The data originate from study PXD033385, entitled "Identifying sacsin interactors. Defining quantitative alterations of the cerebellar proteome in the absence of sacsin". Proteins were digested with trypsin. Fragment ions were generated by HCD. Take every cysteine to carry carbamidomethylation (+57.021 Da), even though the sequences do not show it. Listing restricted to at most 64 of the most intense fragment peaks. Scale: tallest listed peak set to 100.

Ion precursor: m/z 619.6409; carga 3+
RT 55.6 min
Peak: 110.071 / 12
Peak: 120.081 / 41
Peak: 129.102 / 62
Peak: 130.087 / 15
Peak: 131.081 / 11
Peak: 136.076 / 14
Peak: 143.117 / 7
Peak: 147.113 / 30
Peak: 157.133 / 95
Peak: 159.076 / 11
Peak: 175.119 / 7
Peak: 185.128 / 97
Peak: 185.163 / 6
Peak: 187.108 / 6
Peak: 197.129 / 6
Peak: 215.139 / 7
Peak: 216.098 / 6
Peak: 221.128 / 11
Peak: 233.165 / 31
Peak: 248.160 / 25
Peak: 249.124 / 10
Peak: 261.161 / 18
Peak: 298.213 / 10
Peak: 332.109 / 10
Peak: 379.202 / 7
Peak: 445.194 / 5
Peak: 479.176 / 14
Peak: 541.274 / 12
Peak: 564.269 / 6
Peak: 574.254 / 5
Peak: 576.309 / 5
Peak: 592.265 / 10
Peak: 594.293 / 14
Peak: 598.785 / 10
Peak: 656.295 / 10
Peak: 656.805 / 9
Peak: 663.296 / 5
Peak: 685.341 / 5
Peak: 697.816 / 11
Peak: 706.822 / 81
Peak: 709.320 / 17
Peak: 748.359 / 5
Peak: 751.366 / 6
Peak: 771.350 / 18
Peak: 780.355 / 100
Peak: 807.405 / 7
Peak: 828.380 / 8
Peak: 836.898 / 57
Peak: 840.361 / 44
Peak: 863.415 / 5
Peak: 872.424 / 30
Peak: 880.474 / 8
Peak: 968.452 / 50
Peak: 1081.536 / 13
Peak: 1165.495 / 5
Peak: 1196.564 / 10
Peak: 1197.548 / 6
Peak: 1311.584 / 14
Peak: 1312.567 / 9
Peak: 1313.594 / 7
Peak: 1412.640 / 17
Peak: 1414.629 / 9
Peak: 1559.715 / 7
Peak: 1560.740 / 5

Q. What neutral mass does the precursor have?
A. Mass (neutral) 1855.901 Da, computed as (m/z − 1.00728) × 3.

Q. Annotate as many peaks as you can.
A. 120.081 F immonium; 129.102 y1-18; 130.087 y1-17; 147.113 y1; 157.133 a2; 185.128 b2; 216.098 int. SQ; 221.128 int. FT-28; 233.165 int. IF-28; 248.160 y2; 249.124 int. FT; 261.161 int. IF; 298.213 b3; 332.109 int. TDD; 379.202 y3; 445.194 int. TDDI; 479.176 int. FTDD; 541.274 y9^2; 594.293 y5; 598.785 y10^2; 656.295 y11^2; 697.816 y12-18^2; 706.822 y12^2; 709.320 y6; 771.350 y13-18^2; 780.355 y13^2; 828.380 y14-17^2; 836.898 y14^2; 840.361 y7; 863.415 y15-18^2; 872.424 y15^2; 968.452 y8; 1081.536 y9; 1196.564 y10; 1311.584 y11; 1412.640 y12; 1559.715 y13

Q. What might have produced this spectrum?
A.
- LAIFTDDIKMDSQMTK | 99%

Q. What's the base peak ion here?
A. The signal at m/z 780.355 is annotated y13^2: the last 13 residues (FTDDIKMDSQMTK), charge 2+.

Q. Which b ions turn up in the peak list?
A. b2 and b3.